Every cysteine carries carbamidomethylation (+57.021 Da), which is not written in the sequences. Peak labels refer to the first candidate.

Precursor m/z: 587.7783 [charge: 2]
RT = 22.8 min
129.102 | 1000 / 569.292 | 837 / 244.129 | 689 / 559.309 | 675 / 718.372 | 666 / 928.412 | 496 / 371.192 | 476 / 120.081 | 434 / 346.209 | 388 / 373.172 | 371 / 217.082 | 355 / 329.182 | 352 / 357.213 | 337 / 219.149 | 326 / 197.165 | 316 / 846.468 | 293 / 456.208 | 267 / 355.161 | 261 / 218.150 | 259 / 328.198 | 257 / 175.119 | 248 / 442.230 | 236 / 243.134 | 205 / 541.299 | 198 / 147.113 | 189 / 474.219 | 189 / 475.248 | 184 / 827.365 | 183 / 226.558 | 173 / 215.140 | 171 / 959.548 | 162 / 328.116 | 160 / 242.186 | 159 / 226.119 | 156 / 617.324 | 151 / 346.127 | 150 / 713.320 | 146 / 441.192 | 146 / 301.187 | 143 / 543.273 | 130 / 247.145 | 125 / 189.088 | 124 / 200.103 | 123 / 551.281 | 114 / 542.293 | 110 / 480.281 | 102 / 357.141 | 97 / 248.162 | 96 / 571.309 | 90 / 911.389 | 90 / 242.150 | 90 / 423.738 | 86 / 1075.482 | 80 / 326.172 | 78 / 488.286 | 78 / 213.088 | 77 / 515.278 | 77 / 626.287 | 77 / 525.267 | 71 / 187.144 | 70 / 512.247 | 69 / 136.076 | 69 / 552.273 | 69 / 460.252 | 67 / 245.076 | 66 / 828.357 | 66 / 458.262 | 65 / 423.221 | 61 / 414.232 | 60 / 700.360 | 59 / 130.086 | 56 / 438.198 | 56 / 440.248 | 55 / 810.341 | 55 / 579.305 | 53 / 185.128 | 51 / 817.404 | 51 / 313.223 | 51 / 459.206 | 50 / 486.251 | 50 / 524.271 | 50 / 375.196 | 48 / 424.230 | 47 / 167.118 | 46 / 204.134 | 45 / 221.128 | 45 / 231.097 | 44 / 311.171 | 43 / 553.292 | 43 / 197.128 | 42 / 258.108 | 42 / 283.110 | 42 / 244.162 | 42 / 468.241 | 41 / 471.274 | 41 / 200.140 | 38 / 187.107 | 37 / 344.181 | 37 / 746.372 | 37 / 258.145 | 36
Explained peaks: {"y1": 175.119, "y4": 512.247, "y5": 626.287, "y6": 713.320, "y7": 827.365, "y8": 928.412, "y9": 1075.482, "b2": 247.145, "y7-NH3": 810.341, "y8-NH3": 911.389, "a2": 219.149, "imm(F)": 120.081, "imm(Y)": 136.076}
Candidate: VFTNSNSSYR (good, 90%)
Mods: none; Theoretical neutral mass: 1173.5415 Da; Error: +0.5 ppm; Bond coverage: 7 of 9; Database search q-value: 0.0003

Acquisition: The biological source of the sample is Fervidobacterium pennivorans DSM 9078. Recorded for this sample: strain: DSM 9078; genome: CP003260. The peptides result from digestion with trypsin. Acquisition was done on Orbitrap Exploris 480.